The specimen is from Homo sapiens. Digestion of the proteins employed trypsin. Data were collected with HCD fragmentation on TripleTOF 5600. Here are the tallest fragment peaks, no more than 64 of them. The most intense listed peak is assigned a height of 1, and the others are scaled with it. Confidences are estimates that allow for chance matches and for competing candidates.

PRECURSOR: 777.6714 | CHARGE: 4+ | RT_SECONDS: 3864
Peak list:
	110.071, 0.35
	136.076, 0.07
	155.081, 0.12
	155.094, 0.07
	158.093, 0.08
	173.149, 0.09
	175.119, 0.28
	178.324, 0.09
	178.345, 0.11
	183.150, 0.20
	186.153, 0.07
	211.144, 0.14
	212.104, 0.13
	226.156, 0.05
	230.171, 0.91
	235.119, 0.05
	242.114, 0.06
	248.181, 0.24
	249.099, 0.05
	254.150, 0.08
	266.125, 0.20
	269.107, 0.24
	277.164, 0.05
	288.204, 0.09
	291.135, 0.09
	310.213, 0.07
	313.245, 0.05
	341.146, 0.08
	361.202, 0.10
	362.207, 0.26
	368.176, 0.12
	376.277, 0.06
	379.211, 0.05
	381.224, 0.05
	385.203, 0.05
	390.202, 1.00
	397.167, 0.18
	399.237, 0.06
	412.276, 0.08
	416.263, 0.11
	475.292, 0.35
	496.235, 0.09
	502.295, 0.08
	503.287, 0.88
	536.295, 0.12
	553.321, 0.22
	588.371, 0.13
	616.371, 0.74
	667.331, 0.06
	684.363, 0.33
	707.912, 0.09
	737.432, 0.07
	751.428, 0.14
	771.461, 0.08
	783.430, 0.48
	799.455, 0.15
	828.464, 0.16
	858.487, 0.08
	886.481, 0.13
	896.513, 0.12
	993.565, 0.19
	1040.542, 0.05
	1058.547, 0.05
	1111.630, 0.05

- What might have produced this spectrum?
  * [TMT6plex]-C[Carbamidomethyl]IIPNETK[TMT6plex]SPGVMDNPLVMHQLR - 0.99

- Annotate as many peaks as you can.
  b1: 390.202
intact tag: 230.171
b2: 503.287
b3: 616.371
y6: 783.430
a2: 475.292
imm H: 110.071
y5: 684.363
y1: 175.119
a1: 362.207
internal-MH: 269.107
y4: 553.321
internal-IP-CO: 183.150
internal-HQ: 266.125
y8: 993.565
internal-MHQ: 397.167
b11++: 828.464
internal-PNETK[TMT6plex]: 799.455
internal-IP: 211.144
b9++: 751.428
internal-PN: 212.104
internal-PNETK[TMT6plex]S: 886.481
a3: 588.371
internal-VMH: 368.176
y4-NH3: 536.295
y7: 896.513
internal-PG: 155.081
y3: 416.263
b8++: 707.912
internal-VMHQ: 496.235
y2: 288.204
y1-NH3: 158.093
internal-PGV: 254.150
internal-PNE: 341.146
internal-PLV: 310.213
y5-NH3: 667.331
y3-NH3: 399.237
internal-SPG: 242.114
y4++: 277.164
internal-HQL: 379.211

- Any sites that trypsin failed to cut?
  Missed cleavages: 1; C-terminal to K8.

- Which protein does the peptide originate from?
  Myosin-7 (MYH7, P12883), residues 672 to 694.

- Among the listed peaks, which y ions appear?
  y1, y2, y3, y4, y5, y6, y7 and y8.

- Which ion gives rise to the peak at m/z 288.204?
  The peak at m/z 288.204 comes from y2, that is, the last 2 residues (LR), charge 1+.